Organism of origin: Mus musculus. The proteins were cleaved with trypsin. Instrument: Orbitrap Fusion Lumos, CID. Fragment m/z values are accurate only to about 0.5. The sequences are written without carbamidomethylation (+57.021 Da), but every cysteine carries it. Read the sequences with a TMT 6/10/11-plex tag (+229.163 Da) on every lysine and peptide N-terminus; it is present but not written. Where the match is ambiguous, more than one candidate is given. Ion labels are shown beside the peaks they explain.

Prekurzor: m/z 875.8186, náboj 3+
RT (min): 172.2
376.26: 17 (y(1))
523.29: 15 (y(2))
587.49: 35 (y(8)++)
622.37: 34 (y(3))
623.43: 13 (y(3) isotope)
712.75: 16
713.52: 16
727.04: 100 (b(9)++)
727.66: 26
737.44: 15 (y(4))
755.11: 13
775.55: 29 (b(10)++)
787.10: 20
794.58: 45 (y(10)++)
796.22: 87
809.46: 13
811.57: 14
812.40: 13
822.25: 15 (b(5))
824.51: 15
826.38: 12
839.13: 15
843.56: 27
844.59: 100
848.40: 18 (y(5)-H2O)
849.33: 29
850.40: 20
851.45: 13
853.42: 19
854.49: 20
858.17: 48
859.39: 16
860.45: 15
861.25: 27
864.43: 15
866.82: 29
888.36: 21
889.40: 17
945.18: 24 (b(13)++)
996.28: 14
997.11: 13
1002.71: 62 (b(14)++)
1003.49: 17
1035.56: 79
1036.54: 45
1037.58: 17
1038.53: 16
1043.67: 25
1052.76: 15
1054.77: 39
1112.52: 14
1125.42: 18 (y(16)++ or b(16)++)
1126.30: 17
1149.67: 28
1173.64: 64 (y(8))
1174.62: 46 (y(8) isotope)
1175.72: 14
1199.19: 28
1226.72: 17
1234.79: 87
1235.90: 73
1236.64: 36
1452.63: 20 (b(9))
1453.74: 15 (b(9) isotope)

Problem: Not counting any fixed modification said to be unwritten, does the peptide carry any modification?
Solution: Negative.

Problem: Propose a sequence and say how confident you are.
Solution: FQESTSEGKPPLEDVFK
Est. probability: 0.99

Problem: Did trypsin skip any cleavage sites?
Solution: It has none.

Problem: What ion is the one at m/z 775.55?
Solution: mz=775.55; ion=b(10)++; description=the first 10 residues (FQESTSEGKP), charge 2+

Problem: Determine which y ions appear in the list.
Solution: y1, y2, y3, y4, y8 and y10.